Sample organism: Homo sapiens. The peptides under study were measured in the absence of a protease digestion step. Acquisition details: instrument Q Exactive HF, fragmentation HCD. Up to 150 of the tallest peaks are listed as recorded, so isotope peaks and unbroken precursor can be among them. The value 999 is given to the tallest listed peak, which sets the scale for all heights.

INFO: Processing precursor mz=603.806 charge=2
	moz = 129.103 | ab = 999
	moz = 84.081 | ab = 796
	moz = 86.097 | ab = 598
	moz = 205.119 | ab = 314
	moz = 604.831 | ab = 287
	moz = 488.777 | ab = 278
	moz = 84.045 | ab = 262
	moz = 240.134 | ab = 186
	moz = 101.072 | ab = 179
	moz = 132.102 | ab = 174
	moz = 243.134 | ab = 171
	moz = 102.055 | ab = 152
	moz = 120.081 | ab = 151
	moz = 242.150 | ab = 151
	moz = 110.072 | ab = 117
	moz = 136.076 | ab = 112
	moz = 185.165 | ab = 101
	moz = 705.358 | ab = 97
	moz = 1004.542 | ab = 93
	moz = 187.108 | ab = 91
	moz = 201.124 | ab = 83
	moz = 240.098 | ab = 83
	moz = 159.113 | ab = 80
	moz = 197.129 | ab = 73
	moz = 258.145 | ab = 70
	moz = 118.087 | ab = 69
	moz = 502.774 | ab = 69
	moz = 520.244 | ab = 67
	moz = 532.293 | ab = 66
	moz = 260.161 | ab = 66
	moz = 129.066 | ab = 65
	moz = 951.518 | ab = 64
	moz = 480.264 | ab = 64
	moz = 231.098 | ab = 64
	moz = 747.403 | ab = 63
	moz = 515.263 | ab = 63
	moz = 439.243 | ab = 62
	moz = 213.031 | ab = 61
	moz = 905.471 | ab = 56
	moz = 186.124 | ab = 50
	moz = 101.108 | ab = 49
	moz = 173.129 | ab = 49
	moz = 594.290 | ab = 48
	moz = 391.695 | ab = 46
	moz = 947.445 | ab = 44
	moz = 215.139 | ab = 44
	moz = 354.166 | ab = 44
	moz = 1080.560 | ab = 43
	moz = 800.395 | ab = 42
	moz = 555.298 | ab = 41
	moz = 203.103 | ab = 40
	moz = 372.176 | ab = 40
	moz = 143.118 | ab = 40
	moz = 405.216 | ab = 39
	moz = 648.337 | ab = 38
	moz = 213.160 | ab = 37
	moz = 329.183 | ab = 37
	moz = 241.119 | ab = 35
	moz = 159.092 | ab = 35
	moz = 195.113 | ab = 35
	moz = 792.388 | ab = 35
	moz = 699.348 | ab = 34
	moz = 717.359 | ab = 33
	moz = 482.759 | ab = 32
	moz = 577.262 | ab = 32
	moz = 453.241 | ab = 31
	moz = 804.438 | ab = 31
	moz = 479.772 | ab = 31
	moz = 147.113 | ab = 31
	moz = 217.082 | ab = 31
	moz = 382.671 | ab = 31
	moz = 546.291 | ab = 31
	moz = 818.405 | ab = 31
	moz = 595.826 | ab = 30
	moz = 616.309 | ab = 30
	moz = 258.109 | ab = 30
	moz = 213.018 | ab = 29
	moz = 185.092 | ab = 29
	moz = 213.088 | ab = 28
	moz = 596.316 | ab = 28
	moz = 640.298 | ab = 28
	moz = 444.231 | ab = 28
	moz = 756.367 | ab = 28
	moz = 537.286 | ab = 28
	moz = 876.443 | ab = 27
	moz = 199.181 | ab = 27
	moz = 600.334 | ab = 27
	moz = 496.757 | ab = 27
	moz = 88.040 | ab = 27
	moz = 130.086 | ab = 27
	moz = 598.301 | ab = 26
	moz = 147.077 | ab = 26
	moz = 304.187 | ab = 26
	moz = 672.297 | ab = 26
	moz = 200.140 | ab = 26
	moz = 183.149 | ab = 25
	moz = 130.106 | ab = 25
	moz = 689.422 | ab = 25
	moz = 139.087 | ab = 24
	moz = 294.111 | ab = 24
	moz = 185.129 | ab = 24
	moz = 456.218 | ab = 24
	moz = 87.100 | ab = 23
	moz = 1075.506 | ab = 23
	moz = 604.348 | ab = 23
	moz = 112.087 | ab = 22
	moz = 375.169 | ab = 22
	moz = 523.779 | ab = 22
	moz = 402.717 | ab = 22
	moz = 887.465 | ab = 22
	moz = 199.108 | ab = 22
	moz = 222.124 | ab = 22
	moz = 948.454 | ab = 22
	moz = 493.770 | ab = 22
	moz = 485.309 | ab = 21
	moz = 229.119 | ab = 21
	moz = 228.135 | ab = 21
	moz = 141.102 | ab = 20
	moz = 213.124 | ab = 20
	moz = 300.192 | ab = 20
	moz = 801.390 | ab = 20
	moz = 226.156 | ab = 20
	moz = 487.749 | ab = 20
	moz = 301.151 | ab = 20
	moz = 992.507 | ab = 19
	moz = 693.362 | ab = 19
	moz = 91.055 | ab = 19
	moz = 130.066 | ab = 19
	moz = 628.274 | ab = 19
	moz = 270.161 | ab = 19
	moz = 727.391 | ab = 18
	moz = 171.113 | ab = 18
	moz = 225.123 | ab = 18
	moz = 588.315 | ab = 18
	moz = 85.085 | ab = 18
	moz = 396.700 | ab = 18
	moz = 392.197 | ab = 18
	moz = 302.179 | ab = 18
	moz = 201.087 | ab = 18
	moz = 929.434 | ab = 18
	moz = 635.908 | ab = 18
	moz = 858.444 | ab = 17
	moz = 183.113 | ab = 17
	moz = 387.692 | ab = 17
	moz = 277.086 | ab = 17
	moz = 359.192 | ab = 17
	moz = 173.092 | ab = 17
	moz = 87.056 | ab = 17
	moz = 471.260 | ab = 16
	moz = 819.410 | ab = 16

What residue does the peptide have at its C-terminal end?
Leucine or isoleucine, L/I.

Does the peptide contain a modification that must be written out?
Modifications to report: none.

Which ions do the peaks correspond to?
- y1 +L, 132.102
- y2 +Q, 260.161
- b2 +KE, 258.145
- b3 +A, 329.183
- b4 +W, 515.263
- b5 +T, 616.309
- b6 +T, 717.359
- b7 +T, 818.405
- b8 +E, 947.445
- b9 +Q, 1075.506
- y2-H2O, 242.150
- y2-NH3, 243.134
- y3-NH3, 372.176
- b2-H2O, 240.134
- b2-NH3, 241.119
- b5-H2O, 598.301
- b6-H2O, 699.348
- b7-H2O, 800.395
- b8-H2O, 929.434
- a1, 101.108
- a5, 588.315
- imm. E-H2O, 84.045
- imm. K-NH3, 84.081
- imm. L/I, 86.097
- imm. Q, 101.072
- imm. E, 102.055
- imm. W, 159.092
- imm. K-NH3 M+1, 85.085
- imm. L/I M+1, 87.100
- b7 M+1, 819.410
- b8 M+1, 948.454

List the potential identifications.
KEAWTTTEQL
Match confidence: confident

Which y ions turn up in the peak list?
y1 and y2.